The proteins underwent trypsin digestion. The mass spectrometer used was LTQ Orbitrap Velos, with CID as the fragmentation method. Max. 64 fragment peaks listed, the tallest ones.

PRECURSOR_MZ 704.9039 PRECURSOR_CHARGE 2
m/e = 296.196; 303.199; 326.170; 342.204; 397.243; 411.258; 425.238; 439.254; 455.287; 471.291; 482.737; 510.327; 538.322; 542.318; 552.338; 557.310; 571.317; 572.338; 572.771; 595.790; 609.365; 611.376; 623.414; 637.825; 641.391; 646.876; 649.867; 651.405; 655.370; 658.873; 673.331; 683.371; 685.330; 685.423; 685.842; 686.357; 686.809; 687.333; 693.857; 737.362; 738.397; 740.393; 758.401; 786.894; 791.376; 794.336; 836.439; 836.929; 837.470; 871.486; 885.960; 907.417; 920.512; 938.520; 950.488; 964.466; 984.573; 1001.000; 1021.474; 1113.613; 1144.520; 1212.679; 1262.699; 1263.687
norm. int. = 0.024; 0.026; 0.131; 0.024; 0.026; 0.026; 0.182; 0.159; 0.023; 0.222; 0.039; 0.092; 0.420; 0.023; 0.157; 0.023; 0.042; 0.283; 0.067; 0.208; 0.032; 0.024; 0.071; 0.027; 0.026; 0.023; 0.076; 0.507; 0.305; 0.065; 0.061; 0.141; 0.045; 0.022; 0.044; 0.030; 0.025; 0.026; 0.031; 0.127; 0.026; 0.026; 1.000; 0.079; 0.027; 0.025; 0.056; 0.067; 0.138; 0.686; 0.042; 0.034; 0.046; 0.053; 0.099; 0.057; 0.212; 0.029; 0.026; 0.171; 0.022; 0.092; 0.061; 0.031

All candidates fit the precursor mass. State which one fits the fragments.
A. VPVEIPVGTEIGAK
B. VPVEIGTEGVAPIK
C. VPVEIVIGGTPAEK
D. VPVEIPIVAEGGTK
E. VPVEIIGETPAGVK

Candidate E.

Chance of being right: 0.99
Peak assignments: 758.401 = y8; 871.486 = y9; 651.405 = b6; 538.322 = b5; 655.370 = y13^2+; 572.338 = y6; 471.291 = y5; 984.573 = y10; 425.238 = b4; 1113.613 = y11; 439.254 = int(PVEI); 552.338 = int(PVEII); 683.371 = y7-H2O; 837.470 = b8; 326.170 = int(PVE); 510.327 = a5; 1212.679 = y12; 623.414 = a6; 1262.699 = b13; 938.520 = b9; 920.512 = b9-H2O; 397.243 = a4; 740.393 = y8-H2O; 303.199 = y3; 296.196 = b3; 342.204 = int(VEI); 557.310 = y11^2+; 455.287 = int(VEII)